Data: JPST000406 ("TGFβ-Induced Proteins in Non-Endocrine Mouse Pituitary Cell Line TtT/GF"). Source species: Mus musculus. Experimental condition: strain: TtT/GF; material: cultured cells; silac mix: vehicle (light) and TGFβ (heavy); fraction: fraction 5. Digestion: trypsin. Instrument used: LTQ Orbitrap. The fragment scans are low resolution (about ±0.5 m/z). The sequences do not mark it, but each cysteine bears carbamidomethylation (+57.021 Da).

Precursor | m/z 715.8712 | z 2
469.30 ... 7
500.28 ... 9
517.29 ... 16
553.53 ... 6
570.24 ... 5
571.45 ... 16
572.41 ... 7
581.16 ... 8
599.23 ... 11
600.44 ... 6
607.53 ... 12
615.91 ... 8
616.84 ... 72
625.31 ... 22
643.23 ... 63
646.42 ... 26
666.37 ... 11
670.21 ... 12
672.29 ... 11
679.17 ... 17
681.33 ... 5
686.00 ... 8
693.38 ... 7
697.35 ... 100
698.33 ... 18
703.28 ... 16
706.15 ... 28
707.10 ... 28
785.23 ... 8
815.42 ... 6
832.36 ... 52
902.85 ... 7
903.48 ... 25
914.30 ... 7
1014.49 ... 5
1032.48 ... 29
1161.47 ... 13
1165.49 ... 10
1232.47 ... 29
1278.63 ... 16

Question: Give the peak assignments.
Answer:
a(5) or y(4)-NH3 500.28
y(4) 517.29
y(9)^2+ or b(6)-H2O 581.16
b(6) 599.23
y(10)^2+ 616.84
y(5) 646.42
y(11)^2+ 666.37
b(7) 785.23
y(6)-NH3 815.42
y(6) 832.36
y(7) 903.48
b(8) 914.30
y(8)-H2O 1014.49
y(8) 1032.48
y(9) 1161.47
b(10) 1165.49
y(10) 1232.47
b(11) 1278.63

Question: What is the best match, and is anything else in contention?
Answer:
1) VVAEEAWENHLK[Label:13C(6)] | confident, 99%

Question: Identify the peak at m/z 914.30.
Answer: The peak at m/z 914.30 is assigned to b(8), which represents the first 8 residues (VVAEEAWE), charge 1+.

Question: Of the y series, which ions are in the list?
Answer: y4, y5, y6, y7, y8, y9, y10 and y11.

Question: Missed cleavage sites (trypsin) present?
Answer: None.

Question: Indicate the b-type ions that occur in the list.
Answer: b6, b7, b8, b10 and b11.